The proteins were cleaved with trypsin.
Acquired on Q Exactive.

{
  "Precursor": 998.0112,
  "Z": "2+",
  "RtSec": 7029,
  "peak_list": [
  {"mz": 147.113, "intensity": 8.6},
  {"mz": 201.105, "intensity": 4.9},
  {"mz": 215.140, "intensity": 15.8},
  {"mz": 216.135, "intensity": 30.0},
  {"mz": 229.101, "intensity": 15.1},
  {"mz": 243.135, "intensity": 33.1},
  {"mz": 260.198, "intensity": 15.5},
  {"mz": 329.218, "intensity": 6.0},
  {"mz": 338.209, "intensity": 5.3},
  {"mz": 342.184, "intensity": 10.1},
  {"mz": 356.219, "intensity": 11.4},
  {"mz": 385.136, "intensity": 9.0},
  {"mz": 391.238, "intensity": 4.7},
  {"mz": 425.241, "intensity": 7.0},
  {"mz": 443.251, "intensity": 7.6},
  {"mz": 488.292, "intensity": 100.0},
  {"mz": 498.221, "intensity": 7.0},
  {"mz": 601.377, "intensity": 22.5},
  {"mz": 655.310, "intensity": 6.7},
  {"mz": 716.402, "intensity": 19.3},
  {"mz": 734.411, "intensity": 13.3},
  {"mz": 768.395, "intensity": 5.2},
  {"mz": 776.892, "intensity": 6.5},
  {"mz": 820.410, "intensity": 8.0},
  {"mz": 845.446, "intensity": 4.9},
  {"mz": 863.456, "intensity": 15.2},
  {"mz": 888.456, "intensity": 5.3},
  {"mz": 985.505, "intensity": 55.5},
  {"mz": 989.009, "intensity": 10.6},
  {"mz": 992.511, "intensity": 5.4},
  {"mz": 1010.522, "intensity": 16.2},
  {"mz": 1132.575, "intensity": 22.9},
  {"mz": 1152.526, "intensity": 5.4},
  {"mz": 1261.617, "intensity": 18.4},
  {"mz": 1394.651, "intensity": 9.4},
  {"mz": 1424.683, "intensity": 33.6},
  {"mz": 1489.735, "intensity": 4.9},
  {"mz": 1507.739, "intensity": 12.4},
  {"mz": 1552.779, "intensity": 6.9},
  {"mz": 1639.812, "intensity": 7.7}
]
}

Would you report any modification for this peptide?
Nope.

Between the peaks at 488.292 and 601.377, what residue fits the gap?
The gap equals 113.085 and corresponds to leucine or isoleucine (L/I), which has a residue mass of 113.084.

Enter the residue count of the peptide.
A total of 17 residues.

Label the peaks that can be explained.
ion	m/z
y1	147.113
y2	260.198
y3	391.238
y4	488.292
y5	601.377
y6	716.402
y8	888.456
y9	985.505
y10	1132.575
y11	1261.617
y12	1424.683
y13	1552.779
y13²⁺	776.892
y14	1639.812
y14²⁺	820.410
b2	243.135
b3	356.219
b4	443.251
b6	734.411
b7	863.456
b8	1010.522
b12	1394.651
b13	1507.739
b3-H2O	338.209
b4-H2O	425.241
b7-H2O	845.446
b8-H2O	992.511
b13-H2O	1489.735
a2	215.140
precursor-H2O²⁺	989.009
int(PM-CO)	201.105
int(SK)	216.135
int(PM)	229.101
int(LSK)	329.218
int(IPM)	342.184
int(PGDD)	385.136
int(PGDDI)	498.221

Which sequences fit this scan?
ELLSKYEFPGDDIPMIK
Estimated confidence: very strong, 99%

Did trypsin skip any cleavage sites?
Yes: after K5 (1 in all).